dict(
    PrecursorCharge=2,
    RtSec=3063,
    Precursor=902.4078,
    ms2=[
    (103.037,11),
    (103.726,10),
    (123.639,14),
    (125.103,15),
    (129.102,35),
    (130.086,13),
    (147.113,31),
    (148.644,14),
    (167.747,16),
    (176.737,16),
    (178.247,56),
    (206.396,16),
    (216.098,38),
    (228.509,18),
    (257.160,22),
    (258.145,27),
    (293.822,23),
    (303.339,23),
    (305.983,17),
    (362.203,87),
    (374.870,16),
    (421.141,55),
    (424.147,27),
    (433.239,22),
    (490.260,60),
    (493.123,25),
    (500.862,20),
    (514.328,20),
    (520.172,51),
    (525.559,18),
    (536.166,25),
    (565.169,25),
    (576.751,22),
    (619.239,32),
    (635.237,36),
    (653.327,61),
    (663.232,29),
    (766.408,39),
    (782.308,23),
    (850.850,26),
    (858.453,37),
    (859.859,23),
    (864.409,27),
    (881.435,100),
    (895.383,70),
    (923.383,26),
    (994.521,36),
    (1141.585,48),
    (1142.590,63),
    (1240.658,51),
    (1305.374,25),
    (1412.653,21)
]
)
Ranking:
- LGPGDAVFIDIYGASQK with an iron(III) ion in place of three protons (+52.911 Da) (unlocalised): very likely
Ions assigned:
| m/z | ion |
|---|---|
| 129.102 | y1-H2O |
| 130.086 | y1-NH3 |
| 147.113 | y1 |
| 216.098 | int SQ |
| 257.160 | y2-H2O |
| 258.145 | y2-NH3 |
| 362.203 | y3 |
| 433.239 | y4 |
| 490.260 | y5 |
| 493.123 | b5 |
| 635.237 | a7 |
| 653.327 | y6 |
| 663.232 | b7 |
| 766.408 | y7 |
| 864.409 | y8-NH3 |
| 881.435 | y8 |
| 895.383 | a9 |
| 923.383 | b9 |
| 994.521 | y9 |
| 1141.585 | y10 |
| 1142.590 | y10+i |
| 1240.658 | y11 |

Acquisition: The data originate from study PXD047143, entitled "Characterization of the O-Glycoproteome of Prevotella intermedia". The sample was taken from Prevotella intermedia ATCC 25611 = DSM 20706. Recorded for this sample: strain: ATCC 25611. Proteolytic enzyme: trypsin. Instrument of acquisition: Orbitrap Fusion Lumos.